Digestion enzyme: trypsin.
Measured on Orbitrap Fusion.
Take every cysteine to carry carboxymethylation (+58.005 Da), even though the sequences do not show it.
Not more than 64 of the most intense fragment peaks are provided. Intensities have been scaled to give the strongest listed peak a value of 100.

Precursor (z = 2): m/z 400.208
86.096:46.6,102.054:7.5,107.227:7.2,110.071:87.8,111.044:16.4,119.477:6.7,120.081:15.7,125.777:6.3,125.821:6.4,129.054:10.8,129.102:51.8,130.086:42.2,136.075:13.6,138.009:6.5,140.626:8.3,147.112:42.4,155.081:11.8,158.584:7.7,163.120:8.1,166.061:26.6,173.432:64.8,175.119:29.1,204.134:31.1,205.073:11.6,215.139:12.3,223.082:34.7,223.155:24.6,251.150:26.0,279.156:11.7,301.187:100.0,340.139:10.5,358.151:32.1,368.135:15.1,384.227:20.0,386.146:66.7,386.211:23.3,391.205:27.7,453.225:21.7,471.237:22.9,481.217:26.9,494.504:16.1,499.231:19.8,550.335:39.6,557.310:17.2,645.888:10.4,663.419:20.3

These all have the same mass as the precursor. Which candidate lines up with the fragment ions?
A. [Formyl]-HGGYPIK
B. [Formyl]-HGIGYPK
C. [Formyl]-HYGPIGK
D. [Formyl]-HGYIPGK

D.

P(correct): 85%
Peak annotations:
86.10	imm(L/I)
110.07	imm(H)
129.10	y1-H2O
130.09	y1-NH3
136.08	imm(Y)
147.11	y1
155.08	internal PG
166.06	b1
204.13	y2
205.07	b2-H2O
223.08	b2
301.19	y3
358.15	a3
368.14	b3-H2O
386.15	b3
391.21	parent-H2O 2+
471.24	a4
481.22	b4-H2O
499.23	b4